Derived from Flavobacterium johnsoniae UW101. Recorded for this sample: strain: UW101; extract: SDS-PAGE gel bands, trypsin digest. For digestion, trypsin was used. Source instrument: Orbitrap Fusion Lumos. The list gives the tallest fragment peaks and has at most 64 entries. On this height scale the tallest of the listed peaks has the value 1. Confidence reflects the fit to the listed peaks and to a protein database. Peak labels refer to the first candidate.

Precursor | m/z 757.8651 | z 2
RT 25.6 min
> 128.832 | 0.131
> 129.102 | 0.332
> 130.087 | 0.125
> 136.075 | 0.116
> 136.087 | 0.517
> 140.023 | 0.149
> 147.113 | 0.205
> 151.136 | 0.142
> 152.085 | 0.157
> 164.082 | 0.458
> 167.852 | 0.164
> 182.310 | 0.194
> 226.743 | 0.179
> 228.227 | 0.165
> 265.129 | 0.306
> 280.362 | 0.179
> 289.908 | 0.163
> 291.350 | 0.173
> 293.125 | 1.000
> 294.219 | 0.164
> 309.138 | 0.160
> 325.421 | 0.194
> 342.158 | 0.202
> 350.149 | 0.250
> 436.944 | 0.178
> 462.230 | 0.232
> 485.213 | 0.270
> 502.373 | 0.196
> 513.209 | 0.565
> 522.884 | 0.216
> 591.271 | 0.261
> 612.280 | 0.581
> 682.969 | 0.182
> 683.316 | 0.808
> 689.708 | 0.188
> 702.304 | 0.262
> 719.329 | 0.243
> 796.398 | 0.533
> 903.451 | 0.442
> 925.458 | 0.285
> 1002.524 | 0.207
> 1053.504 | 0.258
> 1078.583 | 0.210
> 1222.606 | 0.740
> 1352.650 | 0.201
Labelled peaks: {"293.125": "b2", "683.316": "b6", "1222.606": "y11", "612.280": "b5", "513.209": "b4", "796.398": "b7", "136.087": "a1", "164.082": "b1", "903.451": "y8", "129.102": "y1-H2O", "265.129": "a2", "485.213": "a4", "702.304": "y6-NH3", "591.271": "y5", "1053.504": "b9", "350.149": "b3", "719.329": "y6", "462.230": "y4", "1002.524": "y9", "147.113": "y1", "342.158": "b6²⁺", "130.087": "y1-NH3", "136.075": "Imm-Y"}
ID: (+26)-HEGYVALQESNNK
Estimated confidence: fairly confident, 90%
Mods: an acetaldehyde adduct on the N-terminus
Explained intensity: 69%
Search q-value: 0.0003
Source protein: YD repeat-containing protein (Fjoh_3729, A5FDH8)
Position in protein: 1439-1451
Organism: Flavobacterium johnsoniae
Measured neutral mass: 1513.716 Da
Order not shown by the fragments: S10-N12